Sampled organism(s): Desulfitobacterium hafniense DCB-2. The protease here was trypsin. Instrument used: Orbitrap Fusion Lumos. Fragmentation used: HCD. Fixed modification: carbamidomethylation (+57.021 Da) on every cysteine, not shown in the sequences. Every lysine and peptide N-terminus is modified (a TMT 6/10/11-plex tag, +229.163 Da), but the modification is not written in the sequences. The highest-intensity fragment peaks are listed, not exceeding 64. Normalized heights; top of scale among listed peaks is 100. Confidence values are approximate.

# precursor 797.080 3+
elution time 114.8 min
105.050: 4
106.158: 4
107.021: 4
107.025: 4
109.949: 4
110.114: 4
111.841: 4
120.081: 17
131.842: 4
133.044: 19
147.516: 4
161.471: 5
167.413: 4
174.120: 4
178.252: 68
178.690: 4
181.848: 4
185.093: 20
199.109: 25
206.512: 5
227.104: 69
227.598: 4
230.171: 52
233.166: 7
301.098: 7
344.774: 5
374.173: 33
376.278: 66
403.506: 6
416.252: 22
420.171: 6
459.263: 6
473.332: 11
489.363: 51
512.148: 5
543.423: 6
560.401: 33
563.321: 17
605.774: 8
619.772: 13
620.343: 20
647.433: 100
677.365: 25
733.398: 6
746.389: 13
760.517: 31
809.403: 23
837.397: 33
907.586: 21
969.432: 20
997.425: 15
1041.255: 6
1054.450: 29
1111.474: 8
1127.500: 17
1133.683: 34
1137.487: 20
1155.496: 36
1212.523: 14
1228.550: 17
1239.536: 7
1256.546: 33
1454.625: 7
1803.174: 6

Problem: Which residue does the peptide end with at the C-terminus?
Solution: Lysine, i.e. K.

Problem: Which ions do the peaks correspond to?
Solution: 376.278 is y1 | 489.363 is y2 | 560.401 is y3 | 647.433 is y4 | 760.517 is y5 | 907.586 is y6 | 1133.683 is y8 | 416.252 is b1 | 563.321 is b2 | 620.343 is b3 | 677.365 is b4 | 837.397 is b5 | 997.425 is b6 | 1054.450 is b7 | 1155.496 is b8 | 1256.546 is b9 | 1137.487 is b8-H2O | 809.403 is a5 | 969.432 is a6 | 1127.500 is a8 | 1228.550 is a9 | 199.109 is int. TP | 227.104 is int. PE | 374.173 is int. PEF | 120.081 is F immonium | 133.044 is C(cam) immonium | 230.171 is cleaved tag

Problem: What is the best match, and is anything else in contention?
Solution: WFGGCCGTTPEFISAIK, probability 99%

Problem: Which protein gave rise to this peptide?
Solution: Homocysteine S-methyltransferase (Dhaf_0839, B8FX16), residues 261 to 277.

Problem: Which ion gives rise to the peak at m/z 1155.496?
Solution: The ion b8 accounts for m/z 1155.496: the first 8 residues (WFGGCCGT), charge 1+.